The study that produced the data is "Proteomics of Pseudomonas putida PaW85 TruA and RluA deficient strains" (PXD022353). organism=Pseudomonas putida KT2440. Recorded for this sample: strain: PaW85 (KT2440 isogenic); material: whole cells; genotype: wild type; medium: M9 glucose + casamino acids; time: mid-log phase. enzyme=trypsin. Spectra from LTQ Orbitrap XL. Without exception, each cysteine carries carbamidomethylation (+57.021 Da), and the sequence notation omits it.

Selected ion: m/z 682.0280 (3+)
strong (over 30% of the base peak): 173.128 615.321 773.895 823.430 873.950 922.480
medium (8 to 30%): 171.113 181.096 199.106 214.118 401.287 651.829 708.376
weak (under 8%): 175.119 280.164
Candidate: SIPTVMLTSSREEPDLLR
Confidence: 0.90
Modifications: none
Formula: C87H150N24O30S
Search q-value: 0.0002
Organism: Pseudomonas putida
Order taken from the database: S1-I2, L7-E12, E13-D15
Ion assignments:
* 171.113 = int(PT-CO)
* 173.128 = a2
* 175.119 = y1
* 181.096 = int(PT-H2O)
* 199.106 = int(PT)
* 280.164 = b3-H2O
* 401.287 = y3
* 615.321 = y16+++
* 651.829 = b12++
* 708.376 = y12++
* 773.895 = y13++
* 823.430 = y14++
* 873.950 = y15++
* 922.480 = y16++